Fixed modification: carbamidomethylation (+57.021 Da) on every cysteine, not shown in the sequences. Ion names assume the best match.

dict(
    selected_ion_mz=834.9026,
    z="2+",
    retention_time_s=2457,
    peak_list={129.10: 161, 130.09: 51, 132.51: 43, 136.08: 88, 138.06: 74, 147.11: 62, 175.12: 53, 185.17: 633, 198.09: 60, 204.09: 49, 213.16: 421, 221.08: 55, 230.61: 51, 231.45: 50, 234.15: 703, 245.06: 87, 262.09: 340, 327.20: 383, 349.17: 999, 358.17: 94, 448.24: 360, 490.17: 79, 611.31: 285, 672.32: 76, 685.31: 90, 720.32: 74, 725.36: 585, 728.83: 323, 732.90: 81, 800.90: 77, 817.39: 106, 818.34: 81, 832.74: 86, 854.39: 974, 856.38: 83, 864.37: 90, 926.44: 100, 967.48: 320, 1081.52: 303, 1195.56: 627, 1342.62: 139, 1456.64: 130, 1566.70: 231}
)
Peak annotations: 147.11 -> y1 +K; 234.15 -> y2 +S; 349.17 -> y3 +D; 448.24 -> y4 +V; 611.31 -> y5 +Y; 725.36 -> y6 +N; 854.39 -> y7 +E; 967.48 -> y8 +I; 1081.52 -> y9 +N; 1195.56 -> y10 +N; 1342.62 -> y11 +M[+15.9949]; 1456.64 -> y12 +N; 728.83 -> y12++; 213.16 -> b2 +LV; 327.20 -> b3 +N; 129.10 -> y1-H2O; 130.09 -> y1-NH3; 720.32 -> y12-NH3++; 685.31 -> b6-NH3; 926.44 -> b8-H2O; 185.17 -> a2; 262.09 -> int NM[+15.9949]; 490.17 -> int NM[+15.9949]NN; 136.08 -> imm. Y
Candidate peptides: {"LVNM[+15.9949]NNIENYVDSK": "99%"}
Bonds covered: 12 of 13
Protein: Fibroleukin (FGL2, Q14314)
Taxon: Homo sapiens
Stretches of unproven order: L1-V2

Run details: The biological source of the sample is Homo sapiens. Fragmentation by HCD.